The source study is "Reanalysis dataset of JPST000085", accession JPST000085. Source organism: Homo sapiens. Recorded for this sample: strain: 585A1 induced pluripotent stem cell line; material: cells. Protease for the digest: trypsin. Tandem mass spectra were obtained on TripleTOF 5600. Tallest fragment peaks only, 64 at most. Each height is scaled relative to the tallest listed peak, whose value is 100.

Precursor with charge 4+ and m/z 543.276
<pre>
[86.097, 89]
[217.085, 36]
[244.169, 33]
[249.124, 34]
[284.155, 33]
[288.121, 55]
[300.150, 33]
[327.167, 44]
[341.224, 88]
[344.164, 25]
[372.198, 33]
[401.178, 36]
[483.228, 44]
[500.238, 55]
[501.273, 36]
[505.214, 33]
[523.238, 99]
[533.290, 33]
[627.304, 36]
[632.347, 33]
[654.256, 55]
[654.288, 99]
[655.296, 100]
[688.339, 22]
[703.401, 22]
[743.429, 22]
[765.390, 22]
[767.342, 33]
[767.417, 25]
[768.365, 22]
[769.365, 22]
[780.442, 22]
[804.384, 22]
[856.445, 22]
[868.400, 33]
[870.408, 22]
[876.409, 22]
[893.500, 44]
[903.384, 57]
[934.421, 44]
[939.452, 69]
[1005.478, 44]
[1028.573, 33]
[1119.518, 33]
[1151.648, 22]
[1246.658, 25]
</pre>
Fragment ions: 523.238 y(4); 767.342 y(6) +LM; 868.400 y(7) +T; 939.452 y(8) +A; 401.178 b(4); 500.238 b(5) +V; 934.421 b(9); 1005.478 b(10) +A; 505.214 y(4)-18; 483.228 b(5)-17; 288.121 int ATD; 86.097 immonium L/I
Proposed peptide: TQGNVFATDAILATLMSC(cam)TR
Reliability: 90%
Chemical formula: C91H152N26O31S2
Cleavages seen: 8 of 19
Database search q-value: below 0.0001
Neutral mass: 2169.075 Da
Order taken from the database: T1-N4, F6-D9, L15-M16, S17-R20